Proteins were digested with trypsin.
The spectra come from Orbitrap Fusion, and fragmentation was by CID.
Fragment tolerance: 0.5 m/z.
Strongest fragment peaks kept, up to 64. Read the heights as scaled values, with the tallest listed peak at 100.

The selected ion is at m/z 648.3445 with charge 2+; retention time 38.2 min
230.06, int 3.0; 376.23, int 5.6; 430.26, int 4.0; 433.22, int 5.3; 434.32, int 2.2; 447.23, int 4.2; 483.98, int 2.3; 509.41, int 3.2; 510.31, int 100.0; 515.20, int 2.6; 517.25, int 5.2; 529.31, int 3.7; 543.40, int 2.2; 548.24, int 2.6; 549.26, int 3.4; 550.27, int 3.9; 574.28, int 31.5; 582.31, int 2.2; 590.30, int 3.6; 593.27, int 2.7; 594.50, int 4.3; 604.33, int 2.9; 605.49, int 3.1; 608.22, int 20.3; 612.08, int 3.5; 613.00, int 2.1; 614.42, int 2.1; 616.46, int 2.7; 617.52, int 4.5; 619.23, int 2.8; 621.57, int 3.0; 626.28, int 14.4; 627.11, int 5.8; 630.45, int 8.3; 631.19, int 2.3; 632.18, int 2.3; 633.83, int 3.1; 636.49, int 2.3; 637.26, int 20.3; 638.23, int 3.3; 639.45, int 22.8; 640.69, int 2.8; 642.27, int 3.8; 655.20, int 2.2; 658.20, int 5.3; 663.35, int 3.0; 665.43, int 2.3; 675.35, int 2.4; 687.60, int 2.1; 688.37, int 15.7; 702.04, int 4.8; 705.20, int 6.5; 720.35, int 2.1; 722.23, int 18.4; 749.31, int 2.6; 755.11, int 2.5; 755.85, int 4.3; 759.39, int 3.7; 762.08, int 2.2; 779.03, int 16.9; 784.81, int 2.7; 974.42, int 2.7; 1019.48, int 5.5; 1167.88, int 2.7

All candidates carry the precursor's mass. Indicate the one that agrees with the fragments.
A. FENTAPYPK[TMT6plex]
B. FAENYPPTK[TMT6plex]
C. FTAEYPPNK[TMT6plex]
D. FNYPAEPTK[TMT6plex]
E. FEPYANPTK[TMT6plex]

E
Count the b and y ions that match: 4 for A, 3 for B, 2 for C, 4 for D and 8 for E.

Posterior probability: 99%
Ion assignments: 376.23: y1 | 574.28: y3 | 688.37: y4 | 759.39: y5 | 1019.48: y7 | 510.31: y7++ | 608.22: b5 | 722.23: b6 | 705.20: b6-NH3 | 639.45: precursor-H2O++